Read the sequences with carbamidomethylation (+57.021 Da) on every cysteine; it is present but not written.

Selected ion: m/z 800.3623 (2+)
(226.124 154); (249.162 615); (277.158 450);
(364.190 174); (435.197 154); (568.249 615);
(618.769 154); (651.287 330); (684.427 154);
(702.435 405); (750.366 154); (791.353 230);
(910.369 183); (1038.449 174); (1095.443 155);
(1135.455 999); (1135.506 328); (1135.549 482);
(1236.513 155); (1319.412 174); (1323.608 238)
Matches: {"LYSTPQCVSECQK": "high, 99%"}
Molecular formula: C66H106N18O24S2; Bonds covered: 7 of 12; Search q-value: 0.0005; Source protein: Papain family cysteine protease (X801_00091, A0A1S8XB82); Species: Opisthorchis viverrini; Residues the ladder does not order: L1-Y2, C7-V8, S9-E10, C11-K13
Annotation:
- 435.197: y3 +CQK
- 651.287: y5 +SE
- 910.369: y7 +CV
- 1038.449: y8 +Q
- 1135.506: y9 +P
- 568.249: y9++
- 1236.513: y10 +T
- 618.769: y10++
- 277.158: b2 +LY
- 364.190: b3 +S
- 249.162: a2
- 791.353: precursor-H2O++

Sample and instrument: The origin of the sample is Opisthorchis viverrini. Sample conditions: material: extracellular vesicles pelleting at 15,000 g (microvesicles); extract: EV cargo (luminal) proteins. The digestion used trypsin. Instrument of acquisition: TripleTOF 6600.